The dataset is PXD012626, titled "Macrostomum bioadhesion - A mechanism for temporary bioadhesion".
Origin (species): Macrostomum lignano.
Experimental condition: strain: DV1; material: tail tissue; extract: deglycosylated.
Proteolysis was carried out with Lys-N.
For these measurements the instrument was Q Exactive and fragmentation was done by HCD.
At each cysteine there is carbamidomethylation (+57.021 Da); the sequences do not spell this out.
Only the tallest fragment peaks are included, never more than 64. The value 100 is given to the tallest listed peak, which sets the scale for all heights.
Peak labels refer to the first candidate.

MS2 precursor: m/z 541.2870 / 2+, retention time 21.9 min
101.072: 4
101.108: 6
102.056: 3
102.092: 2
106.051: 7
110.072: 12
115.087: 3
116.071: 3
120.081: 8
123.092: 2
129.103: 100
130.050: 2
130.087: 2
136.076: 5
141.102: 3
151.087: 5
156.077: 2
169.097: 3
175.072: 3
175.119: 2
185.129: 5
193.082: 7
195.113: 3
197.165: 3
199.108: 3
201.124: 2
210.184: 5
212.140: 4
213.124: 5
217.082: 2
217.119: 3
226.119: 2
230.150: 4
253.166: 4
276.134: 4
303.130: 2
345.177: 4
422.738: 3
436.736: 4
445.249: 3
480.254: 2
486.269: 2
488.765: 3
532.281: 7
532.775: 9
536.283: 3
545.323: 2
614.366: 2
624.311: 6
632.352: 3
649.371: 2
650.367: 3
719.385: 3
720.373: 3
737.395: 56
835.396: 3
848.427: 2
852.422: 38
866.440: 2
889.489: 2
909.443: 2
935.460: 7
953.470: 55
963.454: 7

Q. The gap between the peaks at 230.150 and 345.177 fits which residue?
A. The gap is 115.027, which matches aspartate (D), residue mass 115.027.

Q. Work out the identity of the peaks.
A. [(106.051, "y1 +S"), (193.082, "y2 +S"), (624.311, "y5 +RFQ"), (737.395, "y6 +L"), (852.422, "y7 +D"), (953.470, "y8 +T"), (230.150, "b2 +KT"), (345.177, "b3 +D"), (614.366, "b5 +LR"), (889.489, "b7 +FQ"), (445.249, "b7²⁺"), (488.765, "b8²⁺ +S"), (175.072, "y2-H2O"), (303.130, "y3-H2O"), (719.385, "y6-H2O"), (720.373, "y6-NH3"), (835.396, "y7-NH3"), (935.460, "y8-H2O"), (212.140, "b2-H2O"), (213.124, "b2-NH3"), (436.736, "b7-NH3²⁺"), (480.254, "b8-NH3²⁺"), (101.108, "a1"), (532.281, "prec-H2O²⁺"), (532.775, "prec-NH3²⁺"), (217.082, "internal TD"), (276.134, "internal FQ"), (486.269, "internal TDLR"), (545.323, "internal LRFQ"), (101.072, "Imm-Q"), (120.081, "Imm-F")]

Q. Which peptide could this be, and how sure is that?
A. KTDLRFQSS
Match probability: 0.99

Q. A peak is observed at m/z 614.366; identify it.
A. That peak, m/z 614.366, is b5: the first 5 residues (KTDLR), charge 1+.

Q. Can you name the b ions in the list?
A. b2, b3, b5, b7 and b8.